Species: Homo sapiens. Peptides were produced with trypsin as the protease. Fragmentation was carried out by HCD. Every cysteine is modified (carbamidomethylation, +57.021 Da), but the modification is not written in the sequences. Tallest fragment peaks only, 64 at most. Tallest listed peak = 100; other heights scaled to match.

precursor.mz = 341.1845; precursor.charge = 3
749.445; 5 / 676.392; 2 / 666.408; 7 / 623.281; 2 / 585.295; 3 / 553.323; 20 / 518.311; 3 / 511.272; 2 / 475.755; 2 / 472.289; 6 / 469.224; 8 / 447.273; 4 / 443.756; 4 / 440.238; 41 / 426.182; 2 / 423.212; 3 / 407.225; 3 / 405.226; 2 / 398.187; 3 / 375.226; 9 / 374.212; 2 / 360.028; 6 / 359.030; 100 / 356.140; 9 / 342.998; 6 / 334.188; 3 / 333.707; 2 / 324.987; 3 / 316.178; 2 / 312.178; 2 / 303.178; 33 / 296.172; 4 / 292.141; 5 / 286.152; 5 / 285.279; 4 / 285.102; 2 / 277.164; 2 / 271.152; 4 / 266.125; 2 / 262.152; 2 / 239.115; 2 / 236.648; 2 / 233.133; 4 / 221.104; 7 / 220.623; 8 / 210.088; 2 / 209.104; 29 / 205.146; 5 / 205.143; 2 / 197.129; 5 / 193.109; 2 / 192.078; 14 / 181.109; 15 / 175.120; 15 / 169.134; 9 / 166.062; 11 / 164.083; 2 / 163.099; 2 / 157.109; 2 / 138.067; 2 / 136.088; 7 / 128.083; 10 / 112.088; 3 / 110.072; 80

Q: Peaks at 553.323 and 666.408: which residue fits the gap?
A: The gap amounts to 113.085; the matching residue is leucine or isoleucine (L/I) at residue mass 113.084.

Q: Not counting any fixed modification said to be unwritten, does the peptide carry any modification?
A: Yes - oxidation on M3.

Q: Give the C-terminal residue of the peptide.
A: Arginine [R].

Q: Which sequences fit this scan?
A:
- AHM[Oxidation]LLHQR (confidence 99%)

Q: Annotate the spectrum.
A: H immonium (110.072), R-NH3 immonium (112.088), y1-H2O (157.109), y1 (175.120), a2 (181.109), b2 (209.104), y3++ (220.623), int. HQ (266.125), y4++ (277.164), int. HM[Oxidation] (285.102), y2-NH3 (286.152), b3-CH4SO (292.141), y2 (303.178), y5++ (333.707), b3 (356.140), int. M[Oxidation]LL (374.212), y6-CH4SO++ (375.226), int. HM[Oxidation]L (398.187), b4-CH4SO (405.226), y6++ (407.225), y3-NH3 (423.212), y3 (440.238), y7-CH4SO++ (443.756), b4 (469.224), y7++ (475.755), precursor++ (511.272), b5-CH4SO (518.311), y4 (553.323), y5 (666.408), y6-CH4SO (749.445)

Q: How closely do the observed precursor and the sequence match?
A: That is an error of +2.9 ppm, since the calculated m/z is 341.1835.

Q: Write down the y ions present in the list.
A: y1, y2, y3, y4, y5, y6 and y7.

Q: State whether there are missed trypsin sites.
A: None.